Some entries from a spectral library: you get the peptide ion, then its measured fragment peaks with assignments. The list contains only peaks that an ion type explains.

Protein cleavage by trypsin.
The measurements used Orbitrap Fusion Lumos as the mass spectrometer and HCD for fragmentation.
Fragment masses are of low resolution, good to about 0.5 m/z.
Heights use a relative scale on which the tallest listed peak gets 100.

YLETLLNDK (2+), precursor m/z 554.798
[832.50, 100] "y7"
[249.16, 92] "a2"
[703.45, 48] "y6"
[833.50, 44] "y7 isotope"
[376.21, 25] "y3"
[277.21, 24] "b2"
[814.47, 23] "y7-H2O"
[945.59, 22] "y8"
[489.30, 21] "y4"
[602.37, 15] "y5"
[704.46, 15] "y6 isotope"
[946.54, 14] "y8 isotope"
[603.44, 7] "y5 isotope"
[490.32, 7] "y4 isotope"
[686.45, 6] "y6-NH3"
[377.21, 6] "y3 isotope"
[343.31, 5] "y6-H2O^2"
[472.35, 5] "y4-NH3"
[262.08, 5] "y2"
[359.18, 4] "y3-NH3"
ID confidence: 0.99

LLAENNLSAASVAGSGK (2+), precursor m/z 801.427
[834.50, 100] "y10"
[747.46, 39] "y9"
[419.25, 37] "y5"
[199.18, 36] "a2"
[835.48, 34] "y10 isotope"
[605.44, 33] "y7"
[676.43, 32] "y8"
[947.53, 32] "y11"
[227.19, 30] "b2"
[1375.76, 26] "y15"
[1175.66, 25] "y13"
[348.25, 23] "y4"
[1061.65, 22] "y12"
[1376.78, 17] "y15 isotope"
[1304.70, 16] "y14"
[948.58, 14] "y11 isotope"
[1176.64, 14] "y13 isotope"
[638.41, 13] "b6-NH3"
[298.20, 12] "b3"
[748.38, 12] "y9 isotope"
[518.33, 12] "y6"
[655.41, 10] "b6"
[677.38, 10] "y8 isotope"
[1062.68, 9] "y12 isotope"
[1305.76, 8] "y14 isotope"
[1358.74, 7] "y15-NH3"
[291.20, 7] "y3"
[524.26, 7] "b5-NH3"
[816.52, 7] "y10-H2O"
[606.38, 7] "y7 isotope"
[401.24, 7] "y5-H2O"
[420.20, 7] "y5 isotope"
ID confidence: 0.99